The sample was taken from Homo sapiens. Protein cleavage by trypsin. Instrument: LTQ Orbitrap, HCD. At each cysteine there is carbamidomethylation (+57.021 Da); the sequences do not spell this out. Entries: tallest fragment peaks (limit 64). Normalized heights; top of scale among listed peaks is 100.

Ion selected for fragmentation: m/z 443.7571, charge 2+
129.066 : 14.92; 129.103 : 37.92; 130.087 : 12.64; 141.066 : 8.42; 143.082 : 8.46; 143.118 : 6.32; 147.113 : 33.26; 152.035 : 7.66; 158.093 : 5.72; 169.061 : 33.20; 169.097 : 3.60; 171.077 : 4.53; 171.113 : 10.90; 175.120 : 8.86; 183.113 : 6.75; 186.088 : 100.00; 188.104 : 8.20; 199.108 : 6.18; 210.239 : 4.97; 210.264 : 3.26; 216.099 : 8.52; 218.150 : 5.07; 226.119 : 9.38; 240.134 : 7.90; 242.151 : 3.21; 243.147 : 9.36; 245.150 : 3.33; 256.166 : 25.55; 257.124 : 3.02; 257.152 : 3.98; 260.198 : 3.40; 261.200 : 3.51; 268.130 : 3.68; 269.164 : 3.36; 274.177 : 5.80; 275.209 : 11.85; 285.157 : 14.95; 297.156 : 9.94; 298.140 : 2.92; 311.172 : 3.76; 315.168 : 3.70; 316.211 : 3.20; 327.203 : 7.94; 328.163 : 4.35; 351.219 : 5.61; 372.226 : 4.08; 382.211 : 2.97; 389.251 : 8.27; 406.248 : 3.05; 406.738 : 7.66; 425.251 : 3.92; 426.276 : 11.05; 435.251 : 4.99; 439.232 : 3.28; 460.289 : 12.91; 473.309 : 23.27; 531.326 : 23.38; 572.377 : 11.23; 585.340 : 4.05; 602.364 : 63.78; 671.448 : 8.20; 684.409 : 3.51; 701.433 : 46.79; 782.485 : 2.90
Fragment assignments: 147.113: y1 +K, 275.209: y2 +K, 389.251: y3 +N, 460.289: y4 +A, 531.326: y5 +A, 602.364: y6 +A, 701.433: y7 +V, 351.219: y7 2+, 186.088: b2 +GQ, 285.157: b3 +V, 129.103: y1-H2O, 130.087: y1-NH3, 372.226: y3-NH3, 585.340: y6-NH3, 684.409: y7-NH3, 406.738: y8-NH3 2+, 169.061: b2-NH3, 268.130: b3-NH3, 158.093: a2, 435.251: p-NH3 2+, 143.082: int. AA, 143.118: int. VA-CO, 171.113: int. VA, 242.151: int. VAA, 243.147: int. NK, 257.124: int. AAN, 328.163: int. AAAN
Top candidate: GQVAAANKK
Reliability: almost certain, 99%
Modified residues: none
Intensity explained: 65%
Bond coverage: 7 of 8
Neutral mass: 885.500 Da
Termini: one end was not made by the enzyme